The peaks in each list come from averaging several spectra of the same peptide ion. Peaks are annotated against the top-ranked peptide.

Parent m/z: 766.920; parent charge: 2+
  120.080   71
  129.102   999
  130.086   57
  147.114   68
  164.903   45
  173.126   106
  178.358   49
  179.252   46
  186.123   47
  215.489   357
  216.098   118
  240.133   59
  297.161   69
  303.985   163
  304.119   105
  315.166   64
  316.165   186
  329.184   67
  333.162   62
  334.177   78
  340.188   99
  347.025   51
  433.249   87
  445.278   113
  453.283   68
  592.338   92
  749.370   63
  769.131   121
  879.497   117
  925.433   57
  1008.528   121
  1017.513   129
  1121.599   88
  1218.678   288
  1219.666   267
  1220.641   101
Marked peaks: 147.114 [y1], 445.278 [y4], 592.338 [y5], 879.497 [y8], 1008.528 [y9], 1121.599 [y10], 1218.678 [y11], 315.166 [b3], 129.102 [y1-H2O], 130.086 [y1-NH3], 749.370 [y7-NH3], 297.161 [b3-H2O], 340.188 [int. PLE], 120.080 [F immonium], 1219.666 [y11 M+1]
Potential peptides:
1. GEKPLEISSFGQLK (0.99)
PTMs: none | Chemical formula: C69H113N17O22 | Bond coverage: 7 of 13 | Order not shown by the fragments: G1-K3, I7-S9, G11-L13

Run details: Taxon: Escherichia coli. These are HCD spectra.